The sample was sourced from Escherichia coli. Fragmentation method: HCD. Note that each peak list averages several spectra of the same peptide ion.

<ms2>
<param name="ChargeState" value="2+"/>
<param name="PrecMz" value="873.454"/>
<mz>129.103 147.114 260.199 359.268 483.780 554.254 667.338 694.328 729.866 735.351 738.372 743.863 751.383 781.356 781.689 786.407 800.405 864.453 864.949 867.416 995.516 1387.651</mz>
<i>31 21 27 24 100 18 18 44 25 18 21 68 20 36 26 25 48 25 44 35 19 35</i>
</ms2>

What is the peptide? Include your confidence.
RMHELAEKNYDVIK, 0.99

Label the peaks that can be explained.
[(147.11, "y1"), (260.20, "y2"), (359.27, "y3"), (554.25, "b4"), (667.34, "b5"), (738.37, "b6"), (867.42, "b7"), (995.52, "b8"), (1387.65, "b11"), (694.33, "b11(2+)"), (743.86, "b12(2+)"), (800.41, "b13(2+)"), (129.10, "y1-18"), (786.41, "y13-18(2+)"), (735.35, "b12-17(2+)"), (864.45, "parent-18(2+)"), (864.95, "parent-17(2+)")]

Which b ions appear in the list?
b4, b5, b6, b7, b8, b11, b12 and b13.

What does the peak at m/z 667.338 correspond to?
Peak at m/z 667.338, assigned b5: the first 5 residues (RMHEL), charge 1+.

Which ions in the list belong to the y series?
y1, y2 and y3.

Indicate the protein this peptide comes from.
Threonine--tRNA ligase (thrS, P0A8M3), residues 123 to 136.